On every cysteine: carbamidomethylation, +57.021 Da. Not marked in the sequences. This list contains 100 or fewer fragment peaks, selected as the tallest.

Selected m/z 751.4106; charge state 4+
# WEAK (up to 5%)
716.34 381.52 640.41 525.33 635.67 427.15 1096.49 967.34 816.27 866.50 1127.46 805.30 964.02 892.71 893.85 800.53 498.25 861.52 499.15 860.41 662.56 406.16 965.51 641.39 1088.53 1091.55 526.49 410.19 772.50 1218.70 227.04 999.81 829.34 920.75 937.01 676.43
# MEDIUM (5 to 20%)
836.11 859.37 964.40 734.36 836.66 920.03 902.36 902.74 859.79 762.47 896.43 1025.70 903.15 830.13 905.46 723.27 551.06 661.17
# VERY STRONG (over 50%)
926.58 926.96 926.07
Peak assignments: y4 (525.33); y5 +D (640.41); y22^3 (836.11); y23^3 +A (859.37); y25^3 +AE (926.07); b4 (427.15); b5 +A (498.25); b16^2 (836.66); y16-H2O^2 or y16-NH3^2 (926.96); y4 13C (526.49); y5 13C (641.39)
Putative peptide: LLAEAGYTADKPLTINLLYNTSDLHKK (confidence 0.99)
Modifications: none
Error: +0.3 ppm
Bonds covered: 6 of 26
Protein: Periplasmic oligopeptide-binding protein OppA (oppA, P23843)
Protein positions: 373-399
Measured neutral mass: 3001.613 Da
Residues whose order the peaks leave open: A3-E4, G6-N16, L17-S22, L24-K27

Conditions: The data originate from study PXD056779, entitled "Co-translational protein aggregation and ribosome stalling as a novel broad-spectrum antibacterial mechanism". organism=Escherichia coli. The peptides come from proteins digested with trypsin. Tandem mass spectra were obtained on LTQ Orbitrap Elite. Fragment m/z values are accurate only to about 0.5.